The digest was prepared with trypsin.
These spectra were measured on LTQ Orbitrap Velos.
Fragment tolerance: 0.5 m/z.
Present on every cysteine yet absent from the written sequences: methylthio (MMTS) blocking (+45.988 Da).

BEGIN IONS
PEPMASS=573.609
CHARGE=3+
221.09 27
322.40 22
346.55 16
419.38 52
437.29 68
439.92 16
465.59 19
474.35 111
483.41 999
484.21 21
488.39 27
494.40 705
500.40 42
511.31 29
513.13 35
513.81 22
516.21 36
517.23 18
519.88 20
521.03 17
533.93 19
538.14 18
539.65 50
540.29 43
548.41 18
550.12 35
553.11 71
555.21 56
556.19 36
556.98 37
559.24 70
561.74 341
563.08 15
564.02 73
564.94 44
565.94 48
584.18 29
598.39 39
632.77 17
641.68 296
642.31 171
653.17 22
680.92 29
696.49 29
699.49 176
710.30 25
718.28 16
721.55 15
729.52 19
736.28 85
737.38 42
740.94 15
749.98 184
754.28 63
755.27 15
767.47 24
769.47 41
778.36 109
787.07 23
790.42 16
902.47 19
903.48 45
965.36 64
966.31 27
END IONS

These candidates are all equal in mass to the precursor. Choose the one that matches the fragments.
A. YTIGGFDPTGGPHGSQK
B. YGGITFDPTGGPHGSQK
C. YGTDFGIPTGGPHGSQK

Candidate C. Matching b and y ions: 12 for A, 14 for B and 18 for C.

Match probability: 0.99
Assigned peaks: 221.09 b2, 437.29 b4, 474.35 y10-H2O^2+, 483.41 y10^2+, 494.40 y15-H2O^3+, 699.49 y14^2+, 736.28 b7-H2O, 737.38 b7-H2O isotope, 749.98 y15^2+, 767.47 y8, 787.07 b16^2+